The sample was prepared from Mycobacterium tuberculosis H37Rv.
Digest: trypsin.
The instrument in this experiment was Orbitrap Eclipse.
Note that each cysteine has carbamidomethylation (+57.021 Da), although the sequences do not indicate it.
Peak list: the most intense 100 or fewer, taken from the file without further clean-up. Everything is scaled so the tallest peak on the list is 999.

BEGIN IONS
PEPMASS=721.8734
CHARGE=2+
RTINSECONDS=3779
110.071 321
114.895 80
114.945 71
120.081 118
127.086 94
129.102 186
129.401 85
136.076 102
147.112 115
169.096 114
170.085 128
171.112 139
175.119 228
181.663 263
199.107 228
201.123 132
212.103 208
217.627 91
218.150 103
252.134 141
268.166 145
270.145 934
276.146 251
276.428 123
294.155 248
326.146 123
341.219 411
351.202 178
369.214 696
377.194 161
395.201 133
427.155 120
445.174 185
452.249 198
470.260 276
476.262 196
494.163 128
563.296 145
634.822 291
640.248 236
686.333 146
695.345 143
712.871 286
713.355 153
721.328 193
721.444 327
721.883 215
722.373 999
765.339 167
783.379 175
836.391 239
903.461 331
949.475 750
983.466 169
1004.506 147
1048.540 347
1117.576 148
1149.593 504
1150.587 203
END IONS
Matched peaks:
y9: 949.48
y11: 1149.59
y10: 1048.54
immonium H: 110.07
b13++: 634.82
precursor-H2O++: 712.87
b3-H2O: 276.15
b3: 294.16
y8: 836.39
y1: 175.12
y11 iso1: 1150.59
b5-H2O: 476.26
a2: 129.10
y7: 765.34
b4-H2O: 377.19
precursor-NH3++: 713.36
y5: 563.30
b4: 395.20
immonium F: 120.08
What it could be:
1) GVHTVIASDFSPGR, confident
Modified residues: none; Chemical formula: C63H99N19O20; Theoretical neutral mass: 1441.7314 Da; Precursor error: +0.6 ppm; From protein: Possible dehydrogenase (Rv3726, O69693); Precursor neutral mass: 1441.732 Da